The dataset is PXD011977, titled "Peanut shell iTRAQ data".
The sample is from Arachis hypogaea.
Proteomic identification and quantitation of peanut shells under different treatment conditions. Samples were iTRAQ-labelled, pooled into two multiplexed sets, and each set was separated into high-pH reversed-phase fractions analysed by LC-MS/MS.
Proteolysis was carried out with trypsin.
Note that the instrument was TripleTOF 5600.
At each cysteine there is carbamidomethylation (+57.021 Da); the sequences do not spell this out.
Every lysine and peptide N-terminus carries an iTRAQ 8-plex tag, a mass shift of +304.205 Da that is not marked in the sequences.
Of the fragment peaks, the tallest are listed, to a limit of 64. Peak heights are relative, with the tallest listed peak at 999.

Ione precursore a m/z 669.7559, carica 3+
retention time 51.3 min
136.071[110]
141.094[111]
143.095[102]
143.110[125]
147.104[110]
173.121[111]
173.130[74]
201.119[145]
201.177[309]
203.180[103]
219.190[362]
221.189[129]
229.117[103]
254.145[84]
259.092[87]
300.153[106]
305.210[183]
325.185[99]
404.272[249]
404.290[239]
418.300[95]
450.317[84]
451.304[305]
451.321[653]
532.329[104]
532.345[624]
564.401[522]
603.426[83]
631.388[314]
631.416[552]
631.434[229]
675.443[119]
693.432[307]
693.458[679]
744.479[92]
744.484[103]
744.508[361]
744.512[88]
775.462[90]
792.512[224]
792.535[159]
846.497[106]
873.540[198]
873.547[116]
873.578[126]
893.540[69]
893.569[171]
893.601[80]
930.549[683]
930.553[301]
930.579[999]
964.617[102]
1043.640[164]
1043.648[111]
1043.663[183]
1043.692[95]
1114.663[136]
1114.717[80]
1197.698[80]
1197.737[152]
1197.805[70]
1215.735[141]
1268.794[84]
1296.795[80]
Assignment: VQVLEGLATVELK, probability 99%
Formula: C77[13C]14H159N21[15N]2O26 | Mass error: +11.0 ppm | Intensity explained: 40% | Bond coverage: 12 of 12 | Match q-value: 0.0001 | Observed mass: 2006.246 Da | Residues the ladder does not order: none
Fragment matches:
404.290  b1
451.321  y1
532.345  b2
564.401  y2
603.426  a3
631.416  b3
675.443  y3-H2O
693.458  y3
744.484  b4
792.512  y4
873.540  b5
893.569  y5
930.553  b6
964.617  y6
1043.640  b7
1114.663  b8
1197.698  b9-H2O
1215.735  b9
1296.795  b10-H2O